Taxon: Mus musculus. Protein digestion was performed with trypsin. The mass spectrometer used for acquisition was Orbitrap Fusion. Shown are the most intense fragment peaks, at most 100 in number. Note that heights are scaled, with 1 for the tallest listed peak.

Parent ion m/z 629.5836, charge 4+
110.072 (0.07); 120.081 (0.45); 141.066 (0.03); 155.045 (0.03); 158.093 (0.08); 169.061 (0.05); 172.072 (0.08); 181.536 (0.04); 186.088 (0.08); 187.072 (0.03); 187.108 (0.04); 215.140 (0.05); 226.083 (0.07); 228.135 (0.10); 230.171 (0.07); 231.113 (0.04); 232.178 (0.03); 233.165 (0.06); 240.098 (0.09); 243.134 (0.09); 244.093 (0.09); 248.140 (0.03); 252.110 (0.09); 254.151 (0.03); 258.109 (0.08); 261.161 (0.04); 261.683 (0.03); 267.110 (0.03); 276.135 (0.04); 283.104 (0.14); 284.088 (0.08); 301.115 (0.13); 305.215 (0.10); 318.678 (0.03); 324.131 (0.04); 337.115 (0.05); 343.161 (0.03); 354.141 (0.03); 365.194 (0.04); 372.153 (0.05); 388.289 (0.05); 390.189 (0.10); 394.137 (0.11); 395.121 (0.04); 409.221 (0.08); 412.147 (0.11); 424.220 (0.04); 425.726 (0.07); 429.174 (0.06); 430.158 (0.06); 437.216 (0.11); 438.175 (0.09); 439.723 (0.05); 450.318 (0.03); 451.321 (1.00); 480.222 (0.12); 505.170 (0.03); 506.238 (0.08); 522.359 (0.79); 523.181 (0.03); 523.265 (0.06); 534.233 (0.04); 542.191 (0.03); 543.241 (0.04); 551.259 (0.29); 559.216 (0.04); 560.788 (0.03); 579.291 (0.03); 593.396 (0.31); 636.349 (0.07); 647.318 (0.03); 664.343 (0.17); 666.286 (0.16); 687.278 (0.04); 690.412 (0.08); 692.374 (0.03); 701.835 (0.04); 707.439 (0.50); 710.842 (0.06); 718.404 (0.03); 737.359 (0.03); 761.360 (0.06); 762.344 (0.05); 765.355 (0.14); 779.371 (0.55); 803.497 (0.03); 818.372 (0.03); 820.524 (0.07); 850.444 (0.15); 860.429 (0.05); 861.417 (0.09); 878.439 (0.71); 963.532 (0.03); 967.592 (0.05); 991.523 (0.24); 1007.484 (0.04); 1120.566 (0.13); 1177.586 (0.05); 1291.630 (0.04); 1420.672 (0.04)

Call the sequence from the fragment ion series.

The precursor, m/z 629.5836 with charge state 4+, has neutral mass 2514.305 Da.

Starting from water plus a proton (19.018), the y series reads from the C-terminus:
y1 451.321: +432.303 = K(+304.21)
y2 522.359: +71.038 = A
y3 593.396: +71.037 = A
y4 707.439: +114.043 = N
y5 820.524: +113.085 = L/I
y6 967.592: +147.068 = F
Interval from the last y ion to the full peptide (MH+): 1547.72 = a stretch that the mass alone does not identify

From the N-terminus, the b series, with one proton (1.007) as its origin:
b? 437.216: +436.209 = a stretch that the mass alone does not identify
b? 551.259: +114.043 = N
b? 664.343: +113.084 = L/I
b? 779.371: +115.028 = D
b? 878.439: +99.068 = V
b? 991.523: +113.084 = L/I
b? 1120.566: +129.043 = E
b? 1177.586: +57.020 = G
b? 1291.630: +114.044 = N
b? 1420.672: +129.042 = E

b 1420.672 plus y 967.592 differs from the neutral mass plus two protons by 128.06 = Q

That gives [436.209 Da]NLDVLEGNEQFLNAAK(tmtpro); these steps do not settle the rest. I and L are not distinguished.

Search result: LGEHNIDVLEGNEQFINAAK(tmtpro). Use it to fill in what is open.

Gap 436.209 -> LGEH (436.207)
Total: 2514.304 Da calculated, 2514.305 Da from the precursor.

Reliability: 99%
Explained peaks: Imm-H (110.07); Imm-F (120.08); int. NA-CO (158.09); int. GE-H2O (169.06); int. GN (172.07); int. NA (186.09); int. GE (187.07); int. LE-CO (215.14); int. NE-H2O (226.08); int. NI (228.14); int. FI-CO (233.17); int. EQ-H2O (240.10); int. LE (243.13); int. NE (244.09); int. HN (252.11); int. EQ (258.11); int. FI (261.16); y_2²⁺ (261.68); int. EH (267.11); b_5²⁺ (276.14); int. EGN-H2O (283.10); int. EGN (301.12); cleaved tag (305.22); int. GEH (324.13); int. NID (343.16); int. NEQ-H2O (354.14); int. HNI (365.19); int. NEQ (372.15); b_7²⁺ (390.19); a_4 (409.22); int. GNEQ (429.17); int. EGNE (430.16); b_4 (437.22); int. GEHN (438.18); b_8²⁺ (439.72); y_1 (451.32); int. HNID (480.22); y_2 (522.36); a_5 (523.27); b_5-NH3 (534.23); b_5 (551.26); b_10²⁺ (560.79); y_3 (593.40); a_6 (636.35); b_6-NH3 (647.32); b_6 (664.34); y_4-NH3 (690.41); b_13-H2O²⁺ (701.84); y_4 (707.44); b_13²⁺ (710.84); b_7-H2O (761.36); b_7-NH3 (762.34); b_7 (779.37); y_5-NH3 (803.50); y_5 (820.52); a_8 (850.44); b_8-H2O (860.43); b_8-NH3 (861.42); b_8 (878.44); a_9 (963.53); y_6 (967.59); b_9 (991.52); b_10 (1120.57); b_11 (1177.59); b_12 (1291.63); b_13 (1420.67)